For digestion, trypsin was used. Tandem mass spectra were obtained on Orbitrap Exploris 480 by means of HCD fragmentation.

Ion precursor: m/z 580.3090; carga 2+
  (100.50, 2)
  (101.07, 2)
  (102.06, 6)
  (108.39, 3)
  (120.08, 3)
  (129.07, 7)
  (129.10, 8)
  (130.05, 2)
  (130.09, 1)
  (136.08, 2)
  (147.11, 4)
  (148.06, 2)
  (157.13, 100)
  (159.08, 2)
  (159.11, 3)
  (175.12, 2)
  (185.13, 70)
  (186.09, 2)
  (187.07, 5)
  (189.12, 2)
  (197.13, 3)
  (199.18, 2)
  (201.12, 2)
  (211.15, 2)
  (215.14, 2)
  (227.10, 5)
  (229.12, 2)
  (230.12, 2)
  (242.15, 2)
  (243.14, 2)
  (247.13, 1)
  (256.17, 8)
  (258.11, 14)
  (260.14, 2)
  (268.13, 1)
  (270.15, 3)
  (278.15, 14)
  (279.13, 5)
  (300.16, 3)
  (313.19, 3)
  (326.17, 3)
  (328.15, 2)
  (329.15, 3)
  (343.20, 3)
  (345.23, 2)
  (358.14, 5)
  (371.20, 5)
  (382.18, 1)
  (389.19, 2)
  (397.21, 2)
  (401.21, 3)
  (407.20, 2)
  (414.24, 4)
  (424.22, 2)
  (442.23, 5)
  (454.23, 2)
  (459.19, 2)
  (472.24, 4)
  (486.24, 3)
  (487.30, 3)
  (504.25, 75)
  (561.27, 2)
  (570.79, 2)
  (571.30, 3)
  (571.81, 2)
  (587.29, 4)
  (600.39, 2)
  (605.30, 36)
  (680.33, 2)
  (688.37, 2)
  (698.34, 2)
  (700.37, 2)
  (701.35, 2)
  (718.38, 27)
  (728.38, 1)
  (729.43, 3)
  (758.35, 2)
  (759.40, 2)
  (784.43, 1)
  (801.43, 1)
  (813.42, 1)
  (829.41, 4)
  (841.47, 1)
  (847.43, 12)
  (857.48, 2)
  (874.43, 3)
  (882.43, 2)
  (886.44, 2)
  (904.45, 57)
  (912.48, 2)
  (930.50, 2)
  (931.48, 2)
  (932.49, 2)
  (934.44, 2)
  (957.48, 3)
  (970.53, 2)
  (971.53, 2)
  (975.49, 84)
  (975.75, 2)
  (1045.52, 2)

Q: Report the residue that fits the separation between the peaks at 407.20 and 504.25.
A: The interval measures 97.05 and matches proline (P), residue mass 97.05.

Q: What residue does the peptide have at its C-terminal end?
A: Lysine, i.e. K.

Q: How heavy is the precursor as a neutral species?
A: With 1.00728 as the proton mass, (m/z − 1.00728) × 2 = 1158.603 Da.

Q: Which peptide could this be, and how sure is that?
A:
1. ALAGEITPEMK (confidence 99%)

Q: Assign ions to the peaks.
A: internal-AG-CO = 101.07, imm(E) = 102.06, internal-AG = 129.07, y_1-H2O = 129.10, y_1-NH3 = 130.09, y_1 = 147.11, a_2 = 157.13, internal-GE-CO = 159.08, b_2 = 185.13, internal-GE = 187.07, internal-IT-H2O = 197.13, internal-IT = 215.14, internal-PE = 227.10, internal-LAG = 242.15, internal-EI = 243.14, b_3 = 256.17, internal-AGE = 258.11, y_2-H2O = 260.14, y_2 = 278.15, internal-GEI = 300.16, b_4 = 313.19, internal-TPE = 328.15, internal-PEM = 358.14, internal-LAGE = 371.20, y_3-H2O = 389.19, internal-GEIT = 401.21, y_3 = 407.20, a_5 = 414.24, b_5 = 442.23, internal-TPEM = 459.19, y_4-H2O = 486.24, y_4 = 504.25, y_5-H2O = 587.29, y_5 = 605.30, y_6-H2O = 700.37, y_6-NH3 = 701.35, y_6 = 718.38, y_7 = 847.43, y_8-H2O = 886.44, y_8 = 904.45, y_9-H2O = 957.48, y_9 = 975.49

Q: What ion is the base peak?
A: For m/z 157.13, the assignment is a_2: the first 2 residues (AL), charge 1+, minus CO.

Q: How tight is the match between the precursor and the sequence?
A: With a calculated m/z of 580.3050, the error comes to +6.9 ppm.

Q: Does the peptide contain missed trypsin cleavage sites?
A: None present.